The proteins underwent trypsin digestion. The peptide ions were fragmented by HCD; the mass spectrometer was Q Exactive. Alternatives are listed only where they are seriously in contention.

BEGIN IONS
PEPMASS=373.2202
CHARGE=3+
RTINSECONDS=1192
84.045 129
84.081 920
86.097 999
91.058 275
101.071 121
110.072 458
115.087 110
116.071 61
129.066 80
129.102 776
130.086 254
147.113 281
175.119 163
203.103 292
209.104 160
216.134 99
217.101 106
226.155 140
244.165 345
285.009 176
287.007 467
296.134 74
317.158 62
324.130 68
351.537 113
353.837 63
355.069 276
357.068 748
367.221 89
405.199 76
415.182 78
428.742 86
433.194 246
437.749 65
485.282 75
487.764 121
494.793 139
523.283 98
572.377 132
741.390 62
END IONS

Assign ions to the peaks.
147.113 -> y1+ +K | 244.165 -> y2+ +P | 572.377 -> y5+ +SKL | 209.104 -> b2+ +HA | 296.134 -> b3+ +S | 433.194 -> b4+ +H | 217.101 -> b4++ | 317.158 -> b6++ +IS | 437.749 -> b8++ +KL | 129.102 -> y1-H2O+ | 130.086 -> y1-NH3+ | 226.155 -> y2-H2O+ | 415.182 -> b4-H2O+ | 428.742 -> b8-H2O++ | 405.199 -> a4+ | 367.221 -> precursor-H2O+++ | 84.081 -> imm. K-NH3 | 86.097 -> imm. L/I | 110.072 -> imm. H

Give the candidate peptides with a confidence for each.
- HASHISKLPK	0.99

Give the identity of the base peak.
m/z 86.097 is assigned as imm. L/I, that is, the immonium ion of leucine or isoleucine.

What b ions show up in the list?
b2, b3, b4, b6 and b8.

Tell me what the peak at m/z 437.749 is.
m/z 437.749 is b8++: the first 8 residues (HASHISKL), charge 2+.